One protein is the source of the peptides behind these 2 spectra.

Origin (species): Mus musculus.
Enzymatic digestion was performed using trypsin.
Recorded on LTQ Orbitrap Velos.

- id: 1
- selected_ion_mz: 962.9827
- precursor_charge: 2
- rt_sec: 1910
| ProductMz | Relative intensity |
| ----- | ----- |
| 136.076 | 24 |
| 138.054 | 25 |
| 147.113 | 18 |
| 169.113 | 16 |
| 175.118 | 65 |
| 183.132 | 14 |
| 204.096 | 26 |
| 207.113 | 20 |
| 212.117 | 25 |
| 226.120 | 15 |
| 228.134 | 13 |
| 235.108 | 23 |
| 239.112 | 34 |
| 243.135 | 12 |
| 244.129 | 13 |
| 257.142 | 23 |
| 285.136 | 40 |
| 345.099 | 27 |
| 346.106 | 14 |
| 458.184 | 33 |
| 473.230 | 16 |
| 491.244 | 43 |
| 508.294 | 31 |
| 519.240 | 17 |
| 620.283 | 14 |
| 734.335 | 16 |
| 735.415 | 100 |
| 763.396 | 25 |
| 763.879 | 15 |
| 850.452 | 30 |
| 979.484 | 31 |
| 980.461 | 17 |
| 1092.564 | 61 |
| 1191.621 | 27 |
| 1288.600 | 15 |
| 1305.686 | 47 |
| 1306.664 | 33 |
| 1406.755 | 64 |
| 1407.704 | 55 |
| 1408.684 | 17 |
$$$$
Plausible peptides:
* FSFHTNVLEDNIGYLR: high
Annotation:
| m/z | ion |
|---|---|
| 175.118 | y1 |
| 508.294 | y4 |
| 735.415 | y6 |
| 850.452 | y7 |
| 979.484 | y8 |
| 1092.564 | y9 |
| 1191.621 | y10 |
| 1305.686 | y11 |
| 1406.755 | y12 |
| 235.108 | b2 |
| 519.240 | b4 |
| 620.283 | b5 |
| 734.335 | b6 |
| 763.396 | y13-H2O²⁺ |
| 763.879 | y13-NH3²⁺ |
| 207.113 | a2 |
| 491.244 | a4 |
| 228.134 | int(NI) |
| 243.135 | int(LE) |
| 257.142 | int(FH-CO) |
| 285.136 | int(FH) |
| 136.076 | imm. Y |

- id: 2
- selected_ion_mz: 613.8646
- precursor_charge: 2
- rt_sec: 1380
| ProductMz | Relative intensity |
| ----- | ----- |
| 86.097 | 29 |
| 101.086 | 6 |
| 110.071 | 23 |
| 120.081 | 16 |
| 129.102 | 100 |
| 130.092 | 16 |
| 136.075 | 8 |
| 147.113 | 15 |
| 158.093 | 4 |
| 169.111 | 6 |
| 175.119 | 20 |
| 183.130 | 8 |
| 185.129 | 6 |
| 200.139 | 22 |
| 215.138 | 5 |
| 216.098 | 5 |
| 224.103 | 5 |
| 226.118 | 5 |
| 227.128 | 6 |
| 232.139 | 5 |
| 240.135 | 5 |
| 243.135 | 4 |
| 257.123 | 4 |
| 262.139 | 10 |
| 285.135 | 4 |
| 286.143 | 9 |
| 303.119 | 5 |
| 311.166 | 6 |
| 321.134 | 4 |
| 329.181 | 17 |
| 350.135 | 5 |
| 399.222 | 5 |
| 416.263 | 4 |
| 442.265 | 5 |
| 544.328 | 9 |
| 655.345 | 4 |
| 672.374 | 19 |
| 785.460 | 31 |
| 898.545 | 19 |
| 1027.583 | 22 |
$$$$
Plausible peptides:
* AKEILQQALRG: high
Annotation:
| m/z | ion |
|---|---|
| 232.139 | y2 |
| 416.263 | y4 |
| 672.374 | y6 |
| 785.460 | y7 |
| 898.545 | y8 |
| 1027.583 | y9 |
| 200.139 | b2 |
| 329.181 | b3 |
| 442.265 | b4 |
| 655.345 | y6-NH3 |
| 86.097 | imm. L/I |

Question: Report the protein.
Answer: Retinol-binding protein 3 (Rbp3, P49194).

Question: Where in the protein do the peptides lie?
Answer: FSFHTNVLEDNIGYLR (1029-1044), AKEILQQALRG (1224-1234).

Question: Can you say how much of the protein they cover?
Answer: They cover 27 of 1234 residues (2%).